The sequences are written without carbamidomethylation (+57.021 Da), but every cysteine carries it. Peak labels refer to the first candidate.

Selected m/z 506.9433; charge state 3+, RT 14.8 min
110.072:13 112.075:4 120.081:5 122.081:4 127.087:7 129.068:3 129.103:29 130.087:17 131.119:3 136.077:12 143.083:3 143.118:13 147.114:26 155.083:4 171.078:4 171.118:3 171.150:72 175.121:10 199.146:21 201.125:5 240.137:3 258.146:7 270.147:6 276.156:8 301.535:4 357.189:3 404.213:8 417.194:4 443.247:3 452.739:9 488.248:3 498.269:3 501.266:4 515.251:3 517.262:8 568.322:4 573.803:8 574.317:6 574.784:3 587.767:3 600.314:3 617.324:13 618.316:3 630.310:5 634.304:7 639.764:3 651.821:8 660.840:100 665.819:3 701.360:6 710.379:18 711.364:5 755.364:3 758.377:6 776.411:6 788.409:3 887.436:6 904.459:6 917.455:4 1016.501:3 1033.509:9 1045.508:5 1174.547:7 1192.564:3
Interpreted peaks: 129.103 -> y1-18, 130.087 -> y1-17, 147.114 -> y1, 171.150 -> a2, 199.146 -> b2, 201.125 -> int(SI), 258.146 -> y2-18, 276.156 -> y2, 404.213 -> y4, 443.247 -> b8^2, 452.739 -> y8^2, 501.266 -> precursor-17^3, 515.251 -> y5-18, 517.262 -> y9^2, 573.803 -> y10^2, 617.324 -> y11^2, 634.304 -> y6, 651.821 -> y12-18^2, 660.840 -> y12^2, 701.360 -> y13-18^2, 710.379 -> y13^2, 776.411 -> y7, 887.436 -> y8-17, 904.459 -> y8, 1016.501 -> y9-17, 1033.509 -> y9
Top candidate: VVSSIEQK[Methyl]TEGAEK
How sure: highly likely, 90%
Share of listed intensity explained: 69%
Source protein: 14-3-3 protein zeta/delta (YWHAZ, P63104)
Position in protein: 61-74
Protein's organism: Homo sapiens
Precursor neutral mass: 1517.808 Da
Order taken from the database: T9-E10, G11-A12

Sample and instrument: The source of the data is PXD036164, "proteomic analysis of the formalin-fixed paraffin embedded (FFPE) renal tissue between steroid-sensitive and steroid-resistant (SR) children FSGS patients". Organism(s): Homo sapiens. Recorded for this sample: material: kidney biopsy, formalin-fixed paraffin-embedded; clinical group: focal segmental glomerulosclerosis (children). The peptides come from proteins digested with trypsin. How were the spectra acquired? On Q Exactive HF, using HCD.